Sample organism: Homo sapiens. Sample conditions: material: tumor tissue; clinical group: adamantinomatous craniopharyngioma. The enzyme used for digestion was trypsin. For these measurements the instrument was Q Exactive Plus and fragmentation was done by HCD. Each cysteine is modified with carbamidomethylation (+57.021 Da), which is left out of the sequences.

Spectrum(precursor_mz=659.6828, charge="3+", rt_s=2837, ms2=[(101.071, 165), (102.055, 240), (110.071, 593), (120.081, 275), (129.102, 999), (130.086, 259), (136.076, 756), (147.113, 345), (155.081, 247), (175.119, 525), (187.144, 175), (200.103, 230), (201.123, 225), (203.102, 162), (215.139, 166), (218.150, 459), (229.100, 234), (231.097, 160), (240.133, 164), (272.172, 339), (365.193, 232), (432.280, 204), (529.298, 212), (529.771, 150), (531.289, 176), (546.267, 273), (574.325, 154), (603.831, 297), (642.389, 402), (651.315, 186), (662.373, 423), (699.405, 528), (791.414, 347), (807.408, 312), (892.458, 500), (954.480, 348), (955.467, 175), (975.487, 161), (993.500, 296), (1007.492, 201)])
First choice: KEITGIGPSTTTETETIAK
ID confidence: confident
Chemical formula: C84H145N21O33
Calculated mass: 1976.0314 Da
Precursor mass error: -2.4 ppm
Intensity explained: 47%
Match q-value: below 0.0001
Organism: Homo sapiens
Measured neutral mass: 1976.027 Da
Order taken from the database: K1-G5, P8-T10, T14-E15, T16-I17
Explained peaks:
m/z 102.055: immonium E
m/z 129.102: y1-H2O
m/z 130.086: y1-NH3
m/z 147.113: y1
m/z 201.123: y2-NH3
m/z 218.150: y2
m/z 240.133: b2-H2O
m/z 432.280: y4
m/z 529.298: b5
m/z 642.389: b6
m/z 662.373: y6
m/z 699.405: b7
m/z 791.414: y7
m/z 892.458: y8
m/z 975.487: y9-H2O
m/z 993.500: y9